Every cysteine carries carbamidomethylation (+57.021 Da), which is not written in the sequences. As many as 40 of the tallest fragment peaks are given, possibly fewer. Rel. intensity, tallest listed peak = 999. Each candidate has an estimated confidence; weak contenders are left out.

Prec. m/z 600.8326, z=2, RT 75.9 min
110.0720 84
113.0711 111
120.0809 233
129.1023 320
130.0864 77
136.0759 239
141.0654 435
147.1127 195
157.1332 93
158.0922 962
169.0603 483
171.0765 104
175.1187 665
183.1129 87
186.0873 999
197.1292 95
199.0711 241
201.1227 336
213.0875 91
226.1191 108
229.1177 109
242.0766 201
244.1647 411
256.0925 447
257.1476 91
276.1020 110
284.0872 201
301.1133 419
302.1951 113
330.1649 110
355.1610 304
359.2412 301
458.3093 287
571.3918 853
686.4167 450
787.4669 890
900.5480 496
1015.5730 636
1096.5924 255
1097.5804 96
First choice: NADLTDLVALR
Posterior probability: 99%
Modified residues: none | Calculated mass: 1199.6510 Da | Share of listed intensity explained: 64% | Cleavages seen: 8 of 10 | From protein: Uncharacterized protein (PTTT1_LOCUS21176, A0A8J9S4J6) | Location: 357-367 | Organism: Phaeodactylum tricornutum | Precursor neutral mass: 1199.651 Da
Matched peaks: 175.12 y1, 359.24 y3, 458.31 y4, 571.39 y5, 686.42 y6, 787.47 y7, 900.55 y8, 1015.57 y9, 186.09 b2, 301.11 b3, 169.06 b2-NH3, 284.09 b3-NH3, 158.09 a2, 201.12 DL-CO internal, 229.12 DL internal, 330.16 DLT internal

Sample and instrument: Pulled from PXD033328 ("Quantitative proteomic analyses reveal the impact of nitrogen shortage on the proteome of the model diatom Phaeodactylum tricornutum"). The sample analysed here came from Phaeodactylum tricornutum. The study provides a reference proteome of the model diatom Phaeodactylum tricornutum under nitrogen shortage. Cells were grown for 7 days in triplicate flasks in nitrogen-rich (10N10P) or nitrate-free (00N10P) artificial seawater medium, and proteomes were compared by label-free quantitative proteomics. Sample details: strain: Pt1 CCMP2561; material: cells; time: 7 days. The sample was digested using trypsin. Note that the data were acquired on Q Exactive HF with HCD fragmentation.